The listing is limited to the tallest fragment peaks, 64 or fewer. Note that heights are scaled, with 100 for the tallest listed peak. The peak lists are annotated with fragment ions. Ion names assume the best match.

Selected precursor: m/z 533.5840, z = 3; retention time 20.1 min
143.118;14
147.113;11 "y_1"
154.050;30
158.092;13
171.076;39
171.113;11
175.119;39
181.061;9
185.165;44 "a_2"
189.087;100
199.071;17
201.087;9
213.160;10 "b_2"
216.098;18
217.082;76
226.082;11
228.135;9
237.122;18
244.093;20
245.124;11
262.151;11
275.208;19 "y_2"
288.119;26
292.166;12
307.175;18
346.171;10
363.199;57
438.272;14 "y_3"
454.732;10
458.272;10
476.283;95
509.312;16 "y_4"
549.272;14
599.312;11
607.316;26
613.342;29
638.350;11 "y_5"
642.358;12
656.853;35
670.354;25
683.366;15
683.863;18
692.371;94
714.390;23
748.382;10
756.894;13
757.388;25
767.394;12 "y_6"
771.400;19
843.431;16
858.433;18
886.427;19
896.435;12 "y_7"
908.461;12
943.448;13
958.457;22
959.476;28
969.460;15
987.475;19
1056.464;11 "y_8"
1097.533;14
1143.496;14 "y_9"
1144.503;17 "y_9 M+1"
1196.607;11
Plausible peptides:
* VLNESC(+57.02)EEEAYKK (good)
Modifications: carbamidomethylation on C6 | Formula: C67H107N17O26S | Monoisotopic mass: 1597.7294 Da | Precursor error: +0.5 ppm | Bonds covered: 10 of 12 | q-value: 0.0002 | Organism: Madurella mycetomatis | Neutral mass: 1597.730 Da | Specificity: one end was not made by the enzyme | Order not shown by the fragments: V1-L2, N3-E4

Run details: Source organism: Madurella mycetomatis. The protease used was trypsin. Instrument: Q Exactive (fragmentation by HCD).